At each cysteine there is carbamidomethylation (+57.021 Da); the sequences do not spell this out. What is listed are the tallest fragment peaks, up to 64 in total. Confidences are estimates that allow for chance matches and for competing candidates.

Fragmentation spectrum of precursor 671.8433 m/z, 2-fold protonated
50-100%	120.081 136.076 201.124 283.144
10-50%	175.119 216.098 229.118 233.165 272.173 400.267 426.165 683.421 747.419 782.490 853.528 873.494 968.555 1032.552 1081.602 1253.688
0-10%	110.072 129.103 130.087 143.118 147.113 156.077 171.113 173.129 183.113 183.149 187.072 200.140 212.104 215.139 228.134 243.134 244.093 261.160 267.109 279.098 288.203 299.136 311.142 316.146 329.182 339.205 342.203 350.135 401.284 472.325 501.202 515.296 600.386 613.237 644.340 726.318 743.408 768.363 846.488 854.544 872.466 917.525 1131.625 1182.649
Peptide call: FYDAVM[+15.9949]QAILR (confidence 0.99)
Formula: C61H95N15O17S
Calculated mass: 1341.6751 Da
Precursor error: -2.3 ppm
Bond coverage: 9 of 10
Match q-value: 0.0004
Precursor neutral mass: 1341.672 Da
Fragment matches:
- immonium F, 120.081
- immonium Y, 136.076
- AV-CO internal, 143.118
- AV internal, 171.113
- y(1), 175.119
- DA internal, 187.072
- YD internal, 279.098
- a(2), 283.144
- y(2), 288.203
- b(2), 311.142
- YDA internal, 350.135
- y(3), 401.284
- b(3), 426.165
- y(4), 472.325
- y(5), 600.386
- y(6)-CH4SO, 683.421
- y(6), 747.419
- y(7)-CH4SO, 782.490
- y(7), 846.488
- y(8)-CH4SO, 853.528
- y(8), 917.525
- y(9)-CH4SO, 968.555
- y(9), 1032.552

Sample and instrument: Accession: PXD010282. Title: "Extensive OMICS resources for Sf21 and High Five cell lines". Organisms in this study: Spodoptera frugiperda and Trichoplusia ni. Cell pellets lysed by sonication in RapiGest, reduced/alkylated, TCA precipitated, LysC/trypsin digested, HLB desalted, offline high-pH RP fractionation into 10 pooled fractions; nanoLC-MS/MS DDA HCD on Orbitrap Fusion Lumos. Recorded for this sample: strain: Sf21; material: cells; extract: tryptic peptides, high pH reversed-phase prefractionated; method: MaxQuant Andromeda peak list, HCD FTMS. Digestion enzyme: trypsin. Where isotope peaks gave a fragment's charge, it was converted to its singly charged m/z.